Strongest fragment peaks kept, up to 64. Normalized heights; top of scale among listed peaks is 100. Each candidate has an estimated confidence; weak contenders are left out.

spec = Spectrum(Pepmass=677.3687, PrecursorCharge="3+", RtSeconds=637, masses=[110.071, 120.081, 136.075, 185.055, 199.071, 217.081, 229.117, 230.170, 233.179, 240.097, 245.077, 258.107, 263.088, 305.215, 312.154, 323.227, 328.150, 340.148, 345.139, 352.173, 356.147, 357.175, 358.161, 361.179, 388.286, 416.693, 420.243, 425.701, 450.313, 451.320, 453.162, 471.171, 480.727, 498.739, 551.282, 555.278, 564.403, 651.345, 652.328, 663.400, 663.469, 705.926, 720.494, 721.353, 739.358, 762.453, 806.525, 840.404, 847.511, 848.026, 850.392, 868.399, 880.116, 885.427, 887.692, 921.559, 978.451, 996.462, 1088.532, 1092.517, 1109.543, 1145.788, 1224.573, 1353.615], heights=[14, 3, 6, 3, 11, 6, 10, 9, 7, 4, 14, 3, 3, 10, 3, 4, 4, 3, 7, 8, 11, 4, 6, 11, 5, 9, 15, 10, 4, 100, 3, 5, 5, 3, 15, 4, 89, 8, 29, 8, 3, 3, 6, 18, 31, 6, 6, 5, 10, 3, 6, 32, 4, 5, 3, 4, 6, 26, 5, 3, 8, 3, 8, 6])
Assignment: [TMTpro]-DMTSEQLDEILK[TMTpro] (confidence 99%)
PTMs: a TMTpro tag on the N-terminus and a TMTpro tag on K12
Chemical formula: C75[13C]14H150N16[15N]4O30S
Monoisotopic mass: 2029.0899 Da
Error: -2.7 ppm
Explained intensity: 71%
Backbone bonds with an ion: 11 of 11
Source protein: Sodium/potassium-transporting ATPase subunit alpha-2 (ATP1A2, P50993)
Observed mass: 2029.084 Da
Residues the ladder does not order: none
Marked peaks: 199.071 int. SE-H2O, 217.081 int. SE, 229.117 int. LD, 240.097 int. EQ-H2O, 245.077 int. DE, 258.107 int. EQ, 305.215 tag ion, 340.148 int. LDE-H2O, 345.139 int. SEQ, 357.175 int. QLD, 358.161 int. LDE, 420.243 b1, 451.320 y1, 551.282 b2, 564.403 y2, 652.328 b3, 721.353 b4-H2O, 739.358 b4, 806.525 y4, 840.404 a5, 850.392 b5-H2O, 868.399 b5, 921.559 y5, 978.451 b6-H2O, 996.462 b6, 1092.517 b7-NH3, 1109.543 b7, 1224.573 b8, 1353.615 b9

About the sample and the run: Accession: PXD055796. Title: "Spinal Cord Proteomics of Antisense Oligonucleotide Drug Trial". organism=Homo sapiens. The sample: run type: fraction series; material: spinal cord tissue; extract: high-pH reversed-phase peptide fraction; fraction: 56. Proteolysis was carried out with trypsin. Spectra were recorded on Orbitrap Astral using HCD fragmentation.